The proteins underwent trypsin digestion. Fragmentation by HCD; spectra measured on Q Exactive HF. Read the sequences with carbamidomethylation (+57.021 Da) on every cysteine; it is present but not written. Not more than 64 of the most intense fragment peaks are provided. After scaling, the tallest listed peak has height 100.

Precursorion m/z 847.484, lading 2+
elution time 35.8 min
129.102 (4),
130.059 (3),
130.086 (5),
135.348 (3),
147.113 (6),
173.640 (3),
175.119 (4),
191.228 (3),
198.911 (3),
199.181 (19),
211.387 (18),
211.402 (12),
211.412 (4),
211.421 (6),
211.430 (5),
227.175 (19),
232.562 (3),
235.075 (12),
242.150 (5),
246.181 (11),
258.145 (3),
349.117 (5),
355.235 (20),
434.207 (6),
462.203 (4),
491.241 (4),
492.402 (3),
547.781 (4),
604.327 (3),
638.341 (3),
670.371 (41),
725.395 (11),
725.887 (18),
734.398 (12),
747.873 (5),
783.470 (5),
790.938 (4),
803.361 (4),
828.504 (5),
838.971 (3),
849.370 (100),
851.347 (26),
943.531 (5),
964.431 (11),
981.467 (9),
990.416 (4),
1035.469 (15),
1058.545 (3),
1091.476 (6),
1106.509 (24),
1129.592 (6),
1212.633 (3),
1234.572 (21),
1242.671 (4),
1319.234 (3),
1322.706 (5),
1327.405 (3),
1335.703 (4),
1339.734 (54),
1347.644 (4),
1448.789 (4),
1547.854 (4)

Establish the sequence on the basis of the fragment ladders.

Since the precursor at m/z 847.484 has charge 2+, its neutral mass is 1692.953 Da.

The y series goes from the C-terminus, and its starting value is water plus a proton (19.018):
y1 147.113: +128.095 = K
y2 246.181: +99.068 = V
y? 828.504: +582.323 = residues left unassigned
y? 943.531: +115.027 = D
y? 1129.592: +186.061 = perhaps W, or A + D, or E + G (order unknown)
y? 1242.671: +113.079 = L/I
y? 1339.734: +97.063 = P
What is left from the last y ion to MH+: 354.23 = residues left unassigned

b series | from N-terminus | start H+ (1.007):
b2 227.175: +226.168 = perhaps L/I + L/I
b3 355.235: +128.060 = Q
b? 1335.703: +980.468 = residues left unassigned
b? 1448.789: +113.086 = L/I
b? 1547.854: +99.065 = V
Difference between MH+ less water and the last b ion: 128.10 = K

Across the two ladders, b 1335.703 to the complement of y 828.504: 469.24 = residues left unassigned

Putting the steps together: [226.168]QPL[186.061]D[469.24]LVK. This is not a full sequence. Any L could be I.

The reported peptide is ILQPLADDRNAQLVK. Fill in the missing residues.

The gap of 226.168 is IL, calculated 226.168.
The gap of 186.061 is AD, calculated 186.064.
The gap of 469.24 is RNAQ, calculated 469.240.
Calculated mass 1692.952 Da; observed 1692.953 Da.

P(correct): 99%
Ions assigned:
- y1, 147.113
- y2, 246.181
- y7, 828.504
- y8, 943.531
- y10, 1129.592
- y11, 1242.671
- y12, 1339.734
- y12++, 670.371
- y13++, 734.398
- y14++, 790.938
- b2, 227.175
- b3, 355.235
- b11++, 604.327
- b12, 1335.703
- b13, 1448.789
- b14, 1547.854
- y1-H2O, 129.102
- y1-NH3, 130.086
- y12-NH3, 1322.706
- y13-H2O++, 725.395
- y13-NH3++, 725.887
- a2, 199.181
- parent-NH3++, 838.971
- internal LQ, 242.150